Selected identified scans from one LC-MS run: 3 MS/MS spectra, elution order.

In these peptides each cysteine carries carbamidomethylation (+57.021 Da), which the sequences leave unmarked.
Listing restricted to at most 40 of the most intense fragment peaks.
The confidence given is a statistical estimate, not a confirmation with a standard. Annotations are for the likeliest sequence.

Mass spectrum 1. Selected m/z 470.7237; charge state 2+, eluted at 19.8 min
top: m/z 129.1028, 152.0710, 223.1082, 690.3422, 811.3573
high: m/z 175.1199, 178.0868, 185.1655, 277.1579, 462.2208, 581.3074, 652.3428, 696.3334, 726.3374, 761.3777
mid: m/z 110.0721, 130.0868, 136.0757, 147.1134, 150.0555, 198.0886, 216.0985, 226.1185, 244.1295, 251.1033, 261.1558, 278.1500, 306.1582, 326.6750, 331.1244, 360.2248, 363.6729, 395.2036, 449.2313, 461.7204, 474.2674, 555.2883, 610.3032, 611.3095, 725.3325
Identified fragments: imm(H) at 110.0721 | y1-18 at 129.1028 | y1-17 at 130.0868 | y1 at 147.1134 | y2-17 at 244.1295 | y2 at 261.1558 | int. SEN at 331.1244 | y3 at 360.2248 | parent-18^2+ at 461.7204 | y4 at 474.2674 | y6 at 690.3422 | y7 at 761.3777
Top candidate: (ac)-HASENVNK (strong)

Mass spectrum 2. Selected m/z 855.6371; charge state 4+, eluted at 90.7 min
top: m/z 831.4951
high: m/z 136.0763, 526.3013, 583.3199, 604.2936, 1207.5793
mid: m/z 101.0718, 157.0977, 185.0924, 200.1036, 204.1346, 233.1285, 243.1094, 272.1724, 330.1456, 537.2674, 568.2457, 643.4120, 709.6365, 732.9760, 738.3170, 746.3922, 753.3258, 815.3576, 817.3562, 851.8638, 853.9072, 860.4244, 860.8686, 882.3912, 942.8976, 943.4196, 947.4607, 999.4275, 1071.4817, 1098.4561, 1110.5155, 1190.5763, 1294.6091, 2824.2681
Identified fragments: imm(Q) at 101.0718 | imm(Y) at 136.0763 | a2 at 157.0977 | b2 at 185.0924 | y2 at 204.1346 | int. NQ at 243.1094 | b3-18 at 330.1456 | y5 at 526.3013 | y6 at 583.3199 | y11^2+ at 604.2936 | y7 at 746.3922 | b14^2+ at 753.3258 | b15^2+ at 817.3562 | b16-18^2+ at 851.8638 | y8 at 860.4244 | b16^2+ at 860.8686 | y9 at 947.4607 | b18^2+ at 999.4275 | b20-17^2+ at 1098.4561 | y10 at 1110.5155 | y11 at 1207.5793 | y12 at 1294.6091
Top candidate: PSYGSGYQSHQGQQQSYNQSPYSNYGPPQGK (strong)

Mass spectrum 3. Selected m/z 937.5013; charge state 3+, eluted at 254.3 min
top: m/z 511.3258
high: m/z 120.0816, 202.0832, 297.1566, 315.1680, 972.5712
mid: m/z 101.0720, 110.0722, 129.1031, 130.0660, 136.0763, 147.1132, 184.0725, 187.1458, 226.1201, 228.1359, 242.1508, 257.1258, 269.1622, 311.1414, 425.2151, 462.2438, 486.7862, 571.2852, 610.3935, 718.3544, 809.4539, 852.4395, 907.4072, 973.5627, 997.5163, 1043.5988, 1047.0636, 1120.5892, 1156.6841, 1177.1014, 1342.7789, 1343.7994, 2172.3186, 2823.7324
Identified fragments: imm(Q) at 101.0720 | imm(H) at 110.0722 | imm(F) at 120.0816 | y1-18 at 129.1031 | y1 at 147.1132 | b2-18 at 184.0725 | b2 at 202.0832 | int. APG at 226.1201 | int. LQ at 242.1508 | int. QQ at 257.1258 | b3-18 at 297.1566 | b3 at 315.1680 | b4-18 at 425.2151 | int. PGHAV at 462.2438 | y10^2+ at 486.7862 | y5 at 511.3258 | b5 at 571.2852 | y6 at 610.3935 | b6 at 718.3544 | y16^2+ at 809.4539 | y10 at 972.5712 | y11 at 1043.5988 | y20^2+ at 1047.0636 | y21^2+ at 1120.5892 | y12 at 1156.6841 | y14 at 1342.7789
Top candidate: (carb)-GTLQQFVDNFFQSVLAPGHAVPPAVK (very strong)

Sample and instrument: The sample was sourced from Homo sapiens. Sample details: material: cell line; strain: IGROV1. Enzyme used for proteolysis: trypsin. For these spectra the fragmentation method was HCD.